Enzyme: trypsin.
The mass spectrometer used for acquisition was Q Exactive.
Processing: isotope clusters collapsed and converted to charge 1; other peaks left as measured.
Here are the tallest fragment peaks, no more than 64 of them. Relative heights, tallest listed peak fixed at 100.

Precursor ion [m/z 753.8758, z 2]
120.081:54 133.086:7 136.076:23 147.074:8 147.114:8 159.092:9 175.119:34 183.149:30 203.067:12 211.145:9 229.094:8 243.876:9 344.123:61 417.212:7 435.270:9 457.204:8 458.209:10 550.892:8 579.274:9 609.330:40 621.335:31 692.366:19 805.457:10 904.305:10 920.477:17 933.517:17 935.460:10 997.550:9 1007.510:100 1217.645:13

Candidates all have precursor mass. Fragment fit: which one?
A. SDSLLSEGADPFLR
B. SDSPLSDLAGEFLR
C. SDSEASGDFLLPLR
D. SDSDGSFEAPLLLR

Answer: B, SDSPLSDLAGEFLR.

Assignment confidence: 99%
Peak assignments: F immonium = 120.081; y1+ = 175.119; internal PL-CO = 183.149; b2+ = 203.067; internal PL = 211.145; y3+ = 435.270; y11++ = 609.330; y5+ = 621.335; y6+ = 692.366; y7+ = 805.457; y8+ = 920.477; y9+ = 1007.510; y11+ = 1217.645